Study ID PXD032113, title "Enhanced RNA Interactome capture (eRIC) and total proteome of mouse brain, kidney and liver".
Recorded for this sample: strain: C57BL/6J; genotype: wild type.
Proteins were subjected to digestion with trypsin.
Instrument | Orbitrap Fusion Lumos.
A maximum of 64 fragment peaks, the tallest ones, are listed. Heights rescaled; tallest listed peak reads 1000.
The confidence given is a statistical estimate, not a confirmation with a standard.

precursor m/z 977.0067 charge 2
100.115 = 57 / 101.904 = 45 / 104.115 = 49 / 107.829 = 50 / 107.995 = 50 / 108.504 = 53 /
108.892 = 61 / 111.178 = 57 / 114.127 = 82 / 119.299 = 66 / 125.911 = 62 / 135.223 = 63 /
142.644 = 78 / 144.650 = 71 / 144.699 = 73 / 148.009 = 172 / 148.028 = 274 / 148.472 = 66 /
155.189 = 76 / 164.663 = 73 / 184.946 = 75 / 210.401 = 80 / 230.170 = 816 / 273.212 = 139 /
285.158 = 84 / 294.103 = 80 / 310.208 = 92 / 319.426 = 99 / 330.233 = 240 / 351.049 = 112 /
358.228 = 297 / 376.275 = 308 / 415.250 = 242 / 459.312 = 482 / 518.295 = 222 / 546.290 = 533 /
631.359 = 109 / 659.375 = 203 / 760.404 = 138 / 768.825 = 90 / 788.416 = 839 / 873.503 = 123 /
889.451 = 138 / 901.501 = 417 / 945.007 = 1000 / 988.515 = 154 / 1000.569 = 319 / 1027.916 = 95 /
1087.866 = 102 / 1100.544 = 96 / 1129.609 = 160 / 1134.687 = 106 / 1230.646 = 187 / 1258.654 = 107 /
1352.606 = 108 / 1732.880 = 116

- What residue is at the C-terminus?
  Residue: lysine (K).

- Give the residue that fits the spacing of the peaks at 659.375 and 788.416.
  The distance between the peaks is 129.041, which fits the residue mass of glutamate (E), 129.043.

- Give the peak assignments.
  y1 +K[TMT6plex] (376.275), b1 +[TMT6plex]-Q (358.228), b2 +G (415.250), b3 +M (546.290), b4 +I (659.375), b5 +E (788.416), b6 +I (901.501), b7 +V (1000.569), b8 +E (1129.609), b9 +E (1258.654), y2-CH4SO (459.312), y4-CH4SO (631.359), y5-CH4SO (760.404), y6-CH4SO (889.451), y7-CH4SO (988.515), y9-CH4SO (1230.646), a1 (330.233), a3 (518.295), a6 (873.503), precursor-CH4SO^2 (945.007), whole tag (230.170)

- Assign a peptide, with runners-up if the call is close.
  [TMT6plex]-QGMIEIVEEGDM[Oxidation]K[TMT6plex]
Confidence in the match: 99%

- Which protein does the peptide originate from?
  Cold shock domain-containing protein E1 (Csde1, Q91W50), residues 616 to 628.

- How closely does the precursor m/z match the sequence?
  Calculation gives m/z 977.0073, hence an error of -0.6 ppm.

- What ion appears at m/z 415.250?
  Ion b2 is the peak at m/z 415.250: the first 2 residues (QG), charge 1+.

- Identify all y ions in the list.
  y1.